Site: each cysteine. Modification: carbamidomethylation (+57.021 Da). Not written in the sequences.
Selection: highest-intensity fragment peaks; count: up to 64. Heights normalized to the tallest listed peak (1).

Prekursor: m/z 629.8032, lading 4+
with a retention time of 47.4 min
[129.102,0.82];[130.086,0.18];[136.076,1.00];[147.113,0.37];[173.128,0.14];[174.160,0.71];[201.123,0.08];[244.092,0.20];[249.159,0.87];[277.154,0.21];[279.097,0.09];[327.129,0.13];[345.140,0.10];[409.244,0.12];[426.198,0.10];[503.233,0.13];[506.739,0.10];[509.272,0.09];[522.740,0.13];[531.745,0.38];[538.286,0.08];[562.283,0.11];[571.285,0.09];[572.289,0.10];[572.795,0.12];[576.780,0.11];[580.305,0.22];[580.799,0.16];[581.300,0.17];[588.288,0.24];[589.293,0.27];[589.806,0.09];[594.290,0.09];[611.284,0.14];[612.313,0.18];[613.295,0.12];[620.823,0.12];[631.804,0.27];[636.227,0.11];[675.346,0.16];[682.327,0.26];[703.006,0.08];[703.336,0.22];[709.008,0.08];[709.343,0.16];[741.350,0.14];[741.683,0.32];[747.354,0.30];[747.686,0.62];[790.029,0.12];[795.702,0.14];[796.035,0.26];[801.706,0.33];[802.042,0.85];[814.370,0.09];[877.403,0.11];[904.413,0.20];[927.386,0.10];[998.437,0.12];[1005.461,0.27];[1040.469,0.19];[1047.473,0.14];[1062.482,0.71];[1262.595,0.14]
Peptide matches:
* IYDQNDKYLTSLGTNDHEYVK (99%)
PTMs: none
Chemical formula: C111H166N28O39
Calculated monoisotopic mass: 2515.1867 Da
Intensity explained: 66%
Backbone bonds with an ion: 15 of 20
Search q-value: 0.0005
Neutral mass: 2515.184 Da
Peak annotations:
y_1: 147.11
y_3: 409.24
y_4: 538.29
y_5: 675.35
y_7: 904.41
y_8: 1005.46
y_8++: 503.23
y_9: 1062.48
y_9++: 531.75
y_10++: 588.29
y_11: 1262.60
y_11++: 631.80
y_12++: 682.33
y_18+++: 709.01
y_19+++: 747.35
y_20+++: 801.71
b_2: 277.15
b_7: 877.40
b_8: 1040.47
y_1-H2O: 129.10
y_1-NH3: 130.09
y_9-H2O++: 522.74
a_2: 249.16
int(SL-CO): 173.13
int(SL): 201.12
int(DQ): 244.09
int(YD): 279.10
immonium Y: 136.08
y_18+++ 13C: 709.34
y_19+++ 13C: 747.69
y_20+++ 13C: 802.04

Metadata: Experimental condition: organism: Lactiplantibacillus plantarum; strain: PCM 2675; material: extracellular vesicles; medium: MRS agar. Digestion: trypsin. The instrument used was Q Exactive HF.